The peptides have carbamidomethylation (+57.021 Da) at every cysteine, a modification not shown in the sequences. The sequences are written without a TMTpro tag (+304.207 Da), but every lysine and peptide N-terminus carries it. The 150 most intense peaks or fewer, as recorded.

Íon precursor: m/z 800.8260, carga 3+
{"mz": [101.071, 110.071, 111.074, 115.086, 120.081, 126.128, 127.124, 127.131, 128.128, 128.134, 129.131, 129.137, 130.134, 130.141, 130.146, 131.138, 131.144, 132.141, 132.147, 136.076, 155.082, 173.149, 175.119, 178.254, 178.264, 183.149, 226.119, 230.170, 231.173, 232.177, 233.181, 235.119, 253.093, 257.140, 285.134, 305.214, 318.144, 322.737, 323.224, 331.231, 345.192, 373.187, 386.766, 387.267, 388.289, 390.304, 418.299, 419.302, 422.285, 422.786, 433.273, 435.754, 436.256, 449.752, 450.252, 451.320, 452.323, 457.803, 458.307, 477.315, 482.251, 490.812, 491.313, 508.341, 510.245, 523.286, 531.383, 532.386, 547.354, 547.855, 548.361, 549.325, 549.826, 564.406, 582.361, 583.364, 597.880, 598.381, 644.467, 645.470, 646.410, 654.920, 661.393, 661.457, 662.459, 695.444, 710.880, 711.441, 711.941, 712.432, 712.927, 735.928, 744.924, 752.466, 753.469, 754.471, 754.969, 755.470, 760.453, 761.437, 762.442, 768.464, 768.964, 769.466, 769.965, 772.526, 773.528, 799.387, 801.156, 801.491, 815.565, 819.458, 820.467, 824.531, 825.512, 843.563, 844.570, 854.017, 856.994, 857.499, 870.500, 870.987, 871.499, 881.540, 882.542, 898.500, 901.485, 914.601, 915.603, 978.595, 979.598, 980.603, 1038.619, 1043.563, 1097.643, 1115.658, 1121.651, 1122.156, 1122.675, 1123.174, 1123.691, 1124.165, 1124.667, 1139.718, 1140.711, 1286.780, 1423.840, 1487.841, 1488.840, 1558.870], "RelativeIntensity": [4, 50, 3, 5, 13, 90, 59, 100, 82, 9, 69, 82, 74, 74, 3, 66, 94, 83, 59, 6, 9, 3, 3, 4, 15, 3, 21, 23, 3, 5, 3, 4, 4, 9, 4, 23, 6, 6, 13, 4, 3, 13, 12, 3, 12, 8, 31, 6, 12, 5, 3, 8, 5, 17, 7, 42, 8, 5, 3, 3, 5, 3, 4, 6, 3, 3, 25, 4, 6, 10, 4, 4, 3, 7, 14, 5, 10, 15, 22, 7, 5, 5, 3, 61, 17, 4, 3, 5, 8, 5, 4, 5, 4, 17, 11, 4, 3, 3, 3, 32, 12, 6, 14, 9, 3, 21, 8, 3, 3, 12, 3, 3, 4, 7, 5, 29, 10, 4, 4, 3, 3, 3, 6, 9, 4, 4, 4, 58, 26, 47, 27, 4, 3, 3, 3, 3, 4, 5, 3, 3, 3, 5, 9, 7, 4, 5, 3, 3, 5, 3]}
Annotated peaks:
* 451.320 = y(1) +K
* 582.361 = y(2) +M
* 695.444 = y(3) +I
* 752.466 = y(4) +G
* 490.812 = b(3)²⁺ +KGW
* 547.354 = b(4)²⁺ +L
* 597.880 = b(5)²⁺ +T
* 711.441 = b(7)²⁺ +IN
* 768.464 = b(8)²⁺ +N
* 305.214 = cleaved tag
* 126.128 = reporter ion
* 127.124 = reporter ion
* 127.131 = reporter ion
* 128.128 = reporter ion
* 128.134 = reporter ion
* 129.131 = reporter ion
* 129.137 = reporter ion
* 130.134 = reporter ion
* 130.141 = reporter ion
* 130.146 = reporter ion
* 131.138 = reporter ion
* 131.144 = reporter ion
* 132.141 = reporter ion
* 132.147 = reporter ion
* 452.323 = y(1) 13C
* 583.364 = y(2) 13C
* 711.941 = b(7)²⁺ 13C
* 753.469 = y(4) 13C
* 754.471 = y(4) 13C2
* 755.470 = y(4) 13C3
Sequence: KGWLTINNIGIMK (90%)
Matched intensity: 51% | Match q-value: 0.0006 | From protein: Dynamin-1 (Dnm1, P39053) | Position in protein: 523-535 | Neutral mass: 2399.456 Da | Order taken from the database: K1-W3, I6-N7
Likely also present: LLLQAAPQFHPGYPLK, 3+, precursor 801.15. Ions: b(2) 531.383, y(2) 564.406, b(3) 644.467, y(3) 661.457, b(4) 772.526, b(5) 843.563, y(5) 881.540, b(6) 914.601, y(6) 978.595, y(7) 1115.658, b(8) 1139.718, b(9) 1286.780, b(10) 1423.840, y(10) 1487.841, y(11) 1558.870

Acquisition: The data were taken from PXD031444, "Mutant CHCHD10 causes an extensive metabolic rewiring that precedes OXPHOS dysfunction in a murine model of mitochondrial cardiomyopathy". Organism: Mus musculus. Heart tissue was minced, homogenized and lysed in 9 M urea, 50 mM Tris pH 8 with phosphatase and protease inhibitors. LC-MS/MS was run on an Orbitrap Fusion Lumos. Conditions of this sample: material: heart. Digestion: trypsin. The instrument was Orbitrap Fusion Lumos, and the fragmentation method was HCD.